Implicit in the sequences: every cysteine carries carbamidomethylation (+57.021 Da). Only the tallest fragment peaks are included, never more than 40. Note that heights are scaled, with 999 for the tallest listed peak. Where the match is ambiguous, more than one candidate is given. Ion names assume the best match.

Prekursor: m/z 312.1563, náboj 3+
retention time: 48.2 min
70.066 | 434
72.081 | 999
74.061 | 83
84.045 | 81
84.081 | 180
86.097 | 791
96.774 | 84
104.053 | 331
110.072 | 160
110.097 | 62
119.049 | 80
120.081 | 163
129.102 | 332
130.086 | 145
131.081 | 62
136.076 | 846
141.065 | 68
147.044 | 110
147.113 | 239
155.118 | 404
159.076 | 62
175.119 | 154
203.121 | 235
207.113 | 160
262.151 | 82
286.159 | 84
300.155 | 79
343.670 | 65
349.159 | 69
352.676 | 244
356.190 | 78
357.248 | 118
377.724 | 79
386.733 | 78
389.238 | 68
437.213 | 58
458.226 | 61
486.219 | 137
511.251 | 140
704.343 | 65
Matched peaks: none made
Best match: no peptide assigned

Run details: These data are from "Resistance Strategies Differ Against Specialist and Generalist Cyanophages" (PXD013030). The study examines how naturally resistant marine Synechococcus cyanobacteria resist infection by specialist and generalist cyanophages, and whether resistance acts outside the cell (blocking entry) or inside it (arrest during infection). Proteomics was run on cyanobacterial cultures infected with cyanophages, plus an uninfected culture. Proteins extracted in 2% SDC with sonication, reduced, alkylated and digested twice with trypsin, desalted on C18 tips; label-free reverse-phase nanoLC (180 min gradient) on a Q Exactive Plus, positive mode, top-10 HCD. Proteins were cut into peptides with trypsin. Peptide fragmentation: HCD.